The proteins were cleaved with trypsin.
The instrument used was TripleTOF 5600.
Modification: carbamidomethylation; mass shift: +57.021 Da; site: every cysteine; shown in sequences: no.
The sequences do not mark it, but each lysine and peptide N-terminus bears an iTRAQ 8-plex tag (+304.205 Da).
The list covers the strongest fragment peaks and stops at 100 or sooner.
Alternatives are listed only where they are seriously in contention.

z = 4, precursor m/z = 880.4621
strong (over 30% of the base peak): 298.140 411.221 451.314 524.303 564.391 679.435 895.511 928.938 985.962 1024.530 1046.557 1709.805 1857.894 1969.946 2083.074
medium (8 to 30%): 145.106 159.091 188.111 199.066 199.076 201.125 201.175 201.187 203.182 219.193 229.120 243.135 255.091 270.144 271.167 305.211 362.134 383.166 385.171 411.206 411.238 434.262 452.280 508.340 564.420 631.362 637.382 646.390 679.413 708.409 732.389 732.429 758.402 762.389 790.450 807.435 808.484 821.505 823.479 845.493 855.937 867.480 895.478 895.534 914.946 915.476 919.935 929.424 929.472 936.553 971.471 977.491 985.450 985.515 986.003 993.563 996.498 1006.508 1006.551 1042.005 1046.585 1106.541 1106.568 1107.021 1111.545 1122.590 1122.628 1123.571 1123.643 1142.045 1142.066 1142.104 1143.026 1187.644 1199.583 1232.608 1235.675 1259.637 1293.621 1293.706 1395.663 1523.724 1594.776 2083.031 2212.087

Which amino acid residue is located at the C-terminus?
Lysine (K).

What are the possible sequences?
FTSNLEDFHQADFIIEAIVESEDIK [high]

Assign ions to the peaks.
intact tag: 305.211
y1: 451.314
b1: 452.280
y2: 564.391
y3: 679.435
b10^2: 762.389
y4-H2O: 790.450
y4: 808.484
y12-NH3^2: 823.479
b5: 867.480
y5: 895.511
b13-H2O^2: 919.935
b13^2: 928.938
y6-H2O: 1006.551
y6: 1024.530
b15^2: 1042.005
b16^2: 1106.541
y7-NH3: 1106.568
b7: 1111.545
y17-NH3^2: 1122.590
b17^2: 1142.066
b9: 1395.663
b10: 1523.724
b11: 1594.776
b12: 1709.805
b14: 1969.946
b15: 2083.031
b16: 2212.087

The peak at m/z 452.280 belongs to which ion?
That peak, m/z 452.280, is b1: the first residue (F), charge 1+.

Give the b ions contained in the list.
b1, b5, b7, b9, b10, b11, b12, b13, b14, b15, b16 and b17.

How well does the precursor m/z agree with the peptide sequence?
Theoretical m/z 880.4592; mass error +3.3 ppm.

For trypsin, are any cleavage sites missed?
No missed sites.